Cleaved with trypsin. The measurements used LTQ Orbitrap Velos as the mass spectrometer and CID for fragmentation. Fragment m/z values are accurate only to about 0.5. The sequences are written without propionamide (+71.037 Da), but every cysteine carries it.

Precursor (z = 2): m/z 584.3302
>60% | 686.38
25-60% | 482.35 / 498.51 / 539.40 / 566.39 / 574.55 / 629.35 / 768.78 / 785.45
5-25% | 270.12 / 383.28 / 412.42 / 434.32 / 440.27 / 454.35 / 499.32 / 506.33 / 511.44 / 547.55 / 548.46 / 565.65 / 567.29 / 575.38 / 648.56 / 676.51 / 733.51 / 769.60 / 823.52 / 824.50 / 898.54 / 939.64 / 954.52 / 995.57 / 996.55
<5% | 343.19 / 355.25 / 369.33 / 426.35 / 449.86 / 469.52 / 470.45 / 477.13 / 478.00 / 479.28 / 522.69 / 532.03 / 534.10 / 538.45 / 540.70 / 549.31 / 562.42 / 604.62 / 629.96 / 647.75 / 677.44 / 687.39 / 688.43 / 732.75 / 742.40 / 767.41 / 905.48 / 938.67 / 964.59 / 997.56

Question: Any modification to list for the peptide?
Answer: No, nothing to report.

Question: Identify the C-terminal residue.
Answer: Lysine (K).

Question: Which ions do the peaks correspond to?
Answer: 629.35 = y6; 686.38 = y7 +G; 785.45 = y8 +V; 898.54 = y9 +L; 506.33 = y10++ +L; 270.12 = b3 +GVL; 383.28 = b4 +L; 482.35 = b5 +V; 539.40 = b6 +G; 733.51 = b8 +PP; 964.59 = b10 +GC; 767.41 = y8-H2O; 355.25 = a4; 454.35 = a5; 687.39 = y7 isotope

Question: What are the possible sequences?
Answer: {"GVLLVGPPGCGK": "secure"}

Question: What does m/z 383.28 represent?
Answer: The ion b4 gives the peak at m/z 383.28; it corresponds to the first 4 residues (GVLL), charge 1+.

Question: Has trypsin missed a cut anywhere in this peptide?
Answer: Zero missed sites.